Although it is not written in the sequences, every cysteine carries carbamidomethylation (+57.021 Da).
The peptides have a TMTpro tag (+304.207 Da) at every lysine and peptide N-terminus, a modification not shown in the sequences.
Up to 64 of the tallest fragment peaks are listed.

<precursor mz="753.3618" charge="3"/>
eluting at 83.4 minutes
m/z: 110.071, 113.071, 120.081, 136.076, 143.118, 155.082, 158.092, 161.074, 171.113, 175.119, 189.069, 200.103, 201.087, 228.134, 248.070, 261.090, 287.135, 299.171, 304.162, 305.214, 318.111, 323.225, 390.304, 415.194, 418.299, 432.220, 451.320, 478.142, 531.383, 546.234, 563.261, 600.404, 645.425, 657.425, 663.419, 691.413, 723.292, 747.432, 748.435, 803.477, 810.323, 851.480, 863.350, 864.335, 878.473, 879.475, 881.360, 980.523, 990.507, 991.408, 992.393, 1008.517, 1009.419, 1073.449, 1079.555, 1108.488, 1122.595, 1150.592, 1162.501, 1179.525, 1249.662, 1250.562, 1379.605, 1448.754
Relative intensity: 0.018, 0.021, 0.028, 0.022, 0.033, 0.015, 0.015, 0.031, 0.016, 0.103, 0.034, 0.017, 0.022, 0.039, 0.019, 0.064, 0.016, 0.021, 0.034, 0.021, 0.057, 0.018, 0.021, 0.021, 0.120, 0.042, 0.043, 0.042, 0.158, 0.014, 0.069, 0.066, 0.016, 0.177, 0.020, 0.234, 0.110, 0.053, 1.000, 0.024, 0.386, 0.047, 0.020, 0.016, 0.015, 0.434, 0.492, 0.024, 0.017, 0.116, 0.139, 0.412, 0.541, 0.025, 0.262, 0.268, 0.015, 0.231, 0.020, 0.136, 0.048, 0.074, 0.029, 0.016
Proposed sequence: LLCGMEAAVQASCMQER (99%)
PTMs: only the fixed ones | Chemical formula: C85[13C]7H157N25[15N]2O30S4 | Calculated monoisotopic mass: 2257.0648 Da | Mass error: -0.5 ppm | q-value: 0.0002
Ions assigned:
143.118,int AV-CO
158.092,y1-NH3+
161.074,int GM-CO
171.113,int AV
175.119,y1+
189.069,int GM
200.103,int QA
201.087,int EA
228.134,int VQ
248.070,int SC
261.090,int ME
287.135,y2-NH3+
299.171,int AVQ
304.162,y2+
305.214,tag ion
318.111,int GME
390.304,a1+
415.194,y3-NH3+
418.299,b1+
432.220,y3+
478.142,int CGME
531.383,b2+
546.234,y4-NH3+
563.261,y4+
663.419,a3+
691.413,b3+
723.292,y5+
748.435,b4+
810.323,y6+
851.480,a5+
863.350,y7-H2O+
879.475,b5+
881.360,y7+
980.523,a6+
990.507,b6-H2O+
991.408,y8-H2O+
992.393,y8-NH3+
1008.517,b6+
1009.419,y8+
1079.555,b7+
1108.488,y9+
1122.595,a8+
1150.592,b8+
1162.501,y10-NH3+
1179.525,y10+
1249.662,b9+
1250.562,y11+
1379.605,y12+
1448.754,b11+

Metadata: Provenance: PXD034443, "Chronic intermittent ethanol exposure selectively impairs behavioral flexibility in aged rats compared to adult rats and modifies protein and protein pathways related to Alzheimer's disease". The origin of the sample is Rattus norvegicus. Sample conditions: material: hippocampus; time: aged (70 weeks old at start); tmt mix: ethanol gavage and water gavage rats; fraction: 7. Enzyme used for proteolysis: trypsin. Mass spectrometer used: Q Exactive HF.